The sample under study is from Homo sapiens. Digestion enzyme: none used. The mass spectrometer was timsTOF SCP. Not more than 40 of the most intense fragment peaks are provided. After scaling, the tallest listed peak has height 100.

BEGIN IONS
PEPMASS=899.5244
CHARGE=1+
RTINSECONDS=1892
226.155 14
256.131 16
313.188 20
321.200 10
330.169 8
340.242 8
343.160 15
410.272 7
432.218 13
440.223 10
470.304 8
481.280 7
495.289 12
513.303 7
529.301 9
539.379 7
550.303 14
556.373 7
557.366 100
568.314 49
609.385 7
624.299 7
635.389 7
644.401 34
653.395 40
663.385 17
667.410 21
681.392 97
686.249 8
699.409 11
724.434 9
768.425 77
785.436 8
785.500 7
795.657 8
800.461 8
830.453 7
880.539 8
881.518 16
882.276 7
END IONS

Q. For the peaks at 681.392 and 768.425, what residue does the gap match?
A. The gap comes to 87.033. The residue that fits is serine (S), residue mass 87.032.

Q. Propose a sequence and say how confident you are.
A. SPASPKISL [almost certain, 99%]

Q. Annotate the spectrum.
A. int PK at 226.155, b3 at 256.131, int SPK at 313.188, b4 at 343.160, b5 at 440.223, int PASPK at 481.280, b6-H2O at 550.303, y5 at 557.366, b6 at 568.314, y6 at 644.401, a7 at 653.395, b7-H2O at 663.385, b7 at 681.392, b8 at 768.425, parent-H2O at 881.518

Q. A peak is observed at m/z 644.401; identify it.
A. The peak at m/z 644.401 is the ion y6, which here means the last 6 residues (SPKISL), charge 1+.

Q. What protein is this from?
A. Ataxin-2-like protein (ATXN2L, Q8WWM7), residues 493 to 501.